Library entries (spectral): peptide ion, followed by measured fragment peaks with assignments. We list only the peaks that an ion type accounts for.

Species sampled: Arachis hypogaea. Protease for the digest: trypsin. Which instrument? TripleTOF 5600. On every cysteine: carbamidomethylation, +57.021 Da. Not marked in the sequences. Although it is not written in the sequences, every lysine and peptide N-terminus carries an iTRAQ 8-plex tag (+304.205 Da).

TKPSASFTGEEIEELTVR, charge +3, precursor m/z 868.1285
175.1181 ... 878 [y1]
305.2144 ... 532 [whole tag]
406.2541 ... 627 [b1]
488.3147 ... 591 [y4]
617.3666 ... 1000 [y5]
746.4095 ... 718 [y6]
838.5634 ... 908 [b2]
1422.7302 ... 899 [y12]
1428.8246 ... 498 [b8]
1614.8842 ... 721 [b10]
1743.9510 ... 932 [b11]
1857.0283 ... 504 [b12]
ID confidence: very high, 99%